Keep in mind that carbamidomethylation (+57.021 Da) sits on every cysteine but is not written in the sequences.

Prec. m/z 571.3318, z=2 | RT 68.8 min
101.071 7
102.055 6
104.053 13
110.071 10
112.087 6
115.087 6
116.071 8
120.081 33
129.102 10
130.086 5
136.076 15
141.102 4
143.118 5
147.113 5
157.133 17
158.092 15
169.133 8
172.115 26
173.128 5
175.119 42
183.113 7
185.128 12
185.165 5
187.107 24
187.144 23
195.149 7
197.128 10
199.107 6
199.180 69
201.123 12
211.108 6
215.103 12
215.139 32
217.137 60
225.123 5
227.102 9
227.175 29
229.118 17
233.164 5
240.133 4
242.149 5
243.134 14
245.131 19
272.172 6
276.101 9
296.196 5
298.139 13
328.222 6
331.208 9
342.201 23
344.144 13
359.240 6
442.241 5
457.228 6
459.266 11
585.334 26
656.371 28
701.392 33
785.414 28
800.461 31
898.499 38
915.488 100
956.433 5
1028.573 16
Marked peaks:
y8	915.488
a2	199.180
y1	175.119
y6	701.392
y7	800.461
b2	227.175
b3	342.201
y9	1028.573
y1-NH3	158.092
int. DVE	344.144
y4	459.266
y3	331.208
immonium Q	101.071
immonium R-NH3	112.087
int. LDVE	457.228
immonium E	102.055
y4-NH3	442.241
First choice: ILDVELQGVR [0.99]
Modified residues: none | Error: -1.1 ppm | Matched intensity: 40% | Backbone bonds with an ion: 7 of 9 | Peptide ends: one end was not made by the enzyme

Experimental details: Species of origin: Brugia malayi. Sample conditions: material: microfilariae; time: microfilariae; treatment: PNGase F deglycosylation in 18O water; extract: total tryptic peptides (no enrichment). The protease used was trypsin. Instrument: Q Exactive, HCD.